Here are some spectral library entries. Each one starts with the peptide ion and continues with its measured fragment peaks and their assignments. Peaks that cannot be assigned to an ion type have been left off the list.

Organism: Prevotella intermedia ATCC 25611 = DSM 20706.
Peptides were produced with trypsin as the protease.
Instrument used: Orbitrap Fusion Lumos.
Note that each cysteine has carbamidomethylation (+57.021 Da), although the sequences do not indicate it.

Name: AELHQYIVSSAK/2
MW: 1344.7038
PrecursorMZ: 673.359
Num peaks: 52
110.071 38 imm. H
129.102 25 y1-H2O
130.086 15 y1-NH3
147.113 33 y1
173.092 12 a2
200.139 5 y2-H2O
201.087 38 b2
218.150 24 y2
223.156 9 internal LH-CO
251.150 22 internal LH
266.125 14 internal HQ
292.129 3 internal QY
305.182 22 y3
314.171 4 b3
374.204 3 y4-H2O
379.209 8 internal LHQ
392.214 45 y4
405.215 6 internal QYI
423.236 28 a4
428.222 4 b7(2+)
429.188 4 internal HQY
451.230 38 b4
491.283 28 y5
507.772 4 y9-H2O(2+)
516.778 100 y9(2+)
542.273 8 internal LHQY
551.295 4 a5
564.316 3 y10-H2O(2+)
564.808 6 y10-NH3(2+)
573.320 49 y10(2+)
579.289 35 b5
604.367 21 y6
628.835 7 y11-H2O(2+)
637.841 10 y11(2+)
664.354 9 precursor-H2O(2+)
664.851 16 precursor-NH3(2+)
714.359 6 a6
742.352 37 b6
767.431 63 y7
827.443 4 a7
838.411 3 b7-NH3
855.437 41 b7
877.478 10 y8-H2O
878.465 23 y8-NH3
895.489 83 y8
954.505 20 b8
1023.526 6 b9-H2O
1032.547 41 y9
1041.536 6 b9
1110.558 5 b10-H2O
1145.632 10 y10
1181.594 5 b11-H2O
How sure: confident, 99%

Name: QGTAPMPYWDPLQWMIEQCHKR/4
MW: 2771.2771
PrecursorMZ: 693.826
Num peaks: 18
136.075 17 imm. Y
159.091 45 imm. W
175.119 22 y1
341.144 16 b4-NH3
358.173 24 b4
455.224 27 b5
568.252 27 b6-H2O
586.265 27 b6
813.404 100 y12(2+)
857.403 28 y6
870.919 27 y13(2+)
871.418 50 y13(2+) M+1
963.959 19 y14(2+)
964.458 30 y14(2+) M+1
970.489 27 y7
1094.015 35 y16(2+)
1101.535 26 y8
1287.606 30 y9
How sure: confident, 99%

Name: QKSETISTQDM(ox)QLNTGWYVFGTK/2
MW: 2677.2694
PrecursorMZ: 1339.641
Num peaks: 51
129.102 24 y1-H2O
147.112 10 y1
159.091 7 imm. W
239.150 27 b2-H2O
240.134 28 b2-NH3
248.160 15 y2
257.160 7 b2
300.119 11 internal SET-H2O
305.182 40 y3
318.129 12 internal SET
327.166 10 b3-NH3
344.192 9 b3
407.171 8 internal GWY
431.212 7 internal SETI
434.240 11 y4-H2O
452.250 100 y4
455.224 6 b4-H2O
456.209 11 b4-NH3
473.236 6 b4
551.319 46 y5
556.272 13 b5-H2O
557.258 11 b5-NH3
574.284 6 b5
669.357 24 b6-H2O
670.344 16 b6-NH3
687.367 12 b6
714.382 49 y6
756.386 10 b7-H2O
757.377 6 b7-NH3
857.437 7 b8-H2O
900.462 16 y7
957.483 35 y8
1058.530 26 y9
1100.522 10 b10-H2O
1101.510 9 b10-NH3
1118.532 10 b10
1155.554 9 y10-NH3
1172.573 38 y10
1285.657 22 y11
1307.636 7 precursor-CH4SO(2+)
1330.632 9 precursor-H2O(2+)
1331.135 18 precursor-NH3(2+)
1396.693 6 y12-NH3
1413.715 10 y12
1496.752 12 y13-CH4SO
1560.749 9 y13
1611.782 10 y14-CH4SO
1675.785 7 y14
1840.888 7 y16-CH4SO
1927.921 14 y17-CH4SO
1991.917 10 y17
How sure: confident, 99%

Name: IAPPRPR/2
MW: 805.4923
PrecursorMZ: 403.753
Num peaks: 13
86.096 37 imm. L/I
157.133 17 a2
175.118 24 y1
185.128 8 b2
272.171 6 y2
303.180 17 y5-NH3(2+)
311.692 100 y5(2+)
347.211 29 y6(2+)
508.299 8 y4-NH3
525.327 17 y4
605.355 7 y5-NH3
622.377 31 y5
693.417 8 y6
How sure: fairly confident, 95%

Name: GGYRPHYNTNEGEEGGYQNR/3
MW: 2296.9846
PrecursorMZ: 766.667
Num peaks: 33
136.076 25 imm. Y
175.119 10 y1
216.098 12 internal NT
289.161 14 y2
417.220 14 y3
434.216 37 b4
473.221 49 b8(2+)
514.739 24 b9-H2O(2+)
523.743 23 b9(2+)
580.282 11 y4
580.767 26 b10(2+)
636.283 12 b11-H2O(2+)
636.776 19 b11-NH3(2+)
637.305 17 y5
640.329 15 a6
665.286 12 b12-NH3(2+)
668.327 68 b6
674.297 17 y17(3+)
694.328 78 y6
738.321 13 b13(2+)
738.818 16 b13(2+) M+1
760.995 13 precursor-NH3(3+)
794.334 14 b14-NH3(2+)
803.394 15 a7
823.371 81 y7
831.390 24 b7
945.432 23 b8
952.412 33 y8
1009.434 100 y9
1120.465 18 y10-H2O
1138.476 33 y10
1252.520 19 y11
1353.556 16 y12
How sure: confident, 99%

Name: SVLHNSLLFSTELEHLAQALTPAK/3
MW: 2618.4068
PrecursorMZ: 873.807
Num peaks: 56
110.071 37 imm. H
120.080 7 imm. F
129.102 9 y1-H2O
147.112 20 y1
159.112 13 a2
169.096 6 b2-H2O
187.107 15 b2
218.149 10 y2
223.155 8 internal LH-CO
251.150 15 internal LH
252.109 8 internal HN
315.167 9 internal NSL
315.202 100 y3
409.255 16 a4
416.250 25 y4
437.250 26 b4
525.309 11 y10(2+)
525.809 12 y10(2+) M+1
551.293 18 b5
600.370 6 y6
638.325 9 b6
728.431 9 y7
733.398 6 b7-H2O
751.409 15 b7
774.080 19 y21(3+)
799.466 36 y8
804.933 6 y15(2+)
811.776 10 y22(3+)
854.439 13 b15(2+)
864.491 27 b8
878.468 7 y16(2+)
910.981 8 b16(2+)
911.482 15 b16(2+) M+1
912.551 21 y9
935.007 10 y17(2+)
946.496 12 b17(2+)
991.552 7 y18(2+)
1010.526 12 b18(2+)
1035.066 14 y19(2+)
1046.046 15 b19(2+)
1046.548 21 b19(2+) M+1
1049.609 21 y10
1083.578 6 y20-NH3(2+)
1092.087 16 y20(2+)
1092.589 25 y20(2+) M+1
1098.591 6 b10
1102.591 7 b20(2+)
1144.108 8 b21-H2O(2+)
1153.112 6 b21(2+)
1160.619 10 y21(2+)
1178.652 13 y11
1291.730 8 y12
1328.682 10 b12
1570.807 13 b14
1608.855 8 y15
1755.928 6 y16
How sure: confident, 99%